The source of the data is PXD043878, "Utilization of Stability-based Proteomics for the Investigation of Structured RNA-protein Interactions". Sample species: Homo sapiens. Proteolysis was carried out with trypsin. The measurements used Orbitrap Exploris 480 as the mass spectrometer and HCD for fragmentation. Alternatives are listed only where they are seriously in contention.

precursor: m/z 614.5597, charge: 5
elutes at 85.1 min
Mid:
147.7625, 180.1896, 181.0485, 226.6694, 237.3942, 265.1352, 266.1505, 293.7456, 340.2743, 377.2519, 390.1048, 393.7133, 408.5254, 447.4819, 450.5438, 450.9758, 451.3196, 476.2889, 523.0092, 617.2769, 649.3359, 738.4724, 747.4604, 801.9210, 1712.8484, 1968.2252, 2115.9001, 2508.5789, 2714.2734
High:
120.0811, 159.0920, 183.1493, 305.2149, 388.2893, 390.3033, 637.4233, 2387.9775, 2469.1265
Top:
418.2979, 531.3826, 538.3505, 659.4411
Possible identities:
1. [+304.2071]-LLQPPAPIM[+15.9949]PLDTNWPLLTVSK[+304.2071]	probable
Formula: C131[13C]14H236N28[15N]4O37S; Precursor mass error: -0.6 ppm; Intensity explained: 48%; Bonds covered: 7 of 21; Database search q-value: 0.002; From protein: Coatomer subunit alpha (COPA, P53621); Observed mass: 3067.762 Da; Residues the ladder does not order: P4-L18
Peaks accounted for: immonium W 159.09; PPA internal 266.15; whole tag 305.21; a1 390.30; b1 418.30; y1 451.32; PPAPI internal 476.29; b2 531.38; y2 538.35; y3 637.42; b3 659.44; y4 738.47